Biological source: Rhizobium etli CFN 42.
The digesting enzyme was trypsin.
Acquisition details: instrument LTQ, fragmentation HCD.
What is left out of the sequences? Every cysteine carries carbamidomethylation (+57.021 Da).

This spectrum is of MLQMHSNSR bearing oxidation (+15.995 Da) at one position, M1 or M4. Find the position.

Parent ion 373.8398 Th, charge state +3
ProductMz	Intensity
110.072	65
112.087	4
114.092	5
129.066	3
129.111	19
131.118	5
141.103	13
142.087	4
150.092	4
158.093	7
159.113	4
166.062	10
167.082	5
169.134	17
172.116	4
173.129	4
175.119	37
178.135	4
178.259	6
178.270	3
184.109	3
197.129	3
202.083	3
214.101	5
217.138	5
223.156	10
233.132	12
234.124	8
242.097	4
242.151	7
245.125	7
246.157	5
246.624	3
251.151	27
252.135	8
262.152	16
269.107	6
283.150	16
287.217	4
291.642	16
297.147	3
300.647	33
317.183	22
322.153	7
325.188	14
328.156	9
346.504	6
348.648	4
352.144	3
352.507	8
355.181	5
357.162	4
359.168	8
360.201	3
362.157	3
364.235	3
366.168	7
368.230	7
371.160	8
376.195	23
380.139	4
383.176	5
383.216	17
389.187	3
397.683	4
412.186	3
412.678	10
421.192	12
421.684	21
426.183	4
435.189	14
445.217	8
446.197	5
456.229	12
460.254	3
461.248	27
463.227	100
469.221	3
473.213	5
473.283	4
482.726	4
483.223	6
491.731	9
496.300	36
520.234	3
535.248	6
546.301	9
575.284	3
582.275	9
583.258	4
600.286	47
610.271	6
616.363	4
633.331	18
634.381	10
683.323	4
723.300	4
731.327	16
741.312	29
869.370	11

The modification resides on M1; written in full, M(ox)LQMHSNSR. With the modification on M1 there is a fit to y6 2+ at 366.168, b3 at 389.187 and y6 at 731.327; with it on M4 there is not.

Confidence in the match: very strong, 99%
Labelled peaks: [(110.072, "immonium H"), (112.087, "immonium R-NH3"), (158.093, "y1-NH3"), (175.119, "y1"), (197.129, "b2-CH4SO"), (202.083, "int(SN)"), (233.132, "a2"), (242.151, "int(LQ)"), (245.125, "y2-NH3"), (262.152, "y2"), (269.107, "int(MH)"), (291.642, "y5-H2O 2+"), (300.647, "y5 2+"), (325.188, "b3-CH4SO"), (352.507, "precursor-CH4SO 3+"), (357.162, "y6-H2O 2+"), (359.168, "y3-NH3"), (366.168, "y6 2+"), (376.195, "y3"), (389.187, "b3"), (421.192, "y7-H2O 2+"), (421.684, "y7-NH3 2+"), (445.217, "y4-H2O"), (446.197, "y4-NH3"), (456.229, "b4-CH4SO"), (463.227, "y4"), (582.275, "y5-H2O"), (583.258, "y5-NH3"), (600.286, "y5"), (731.327, "y6")]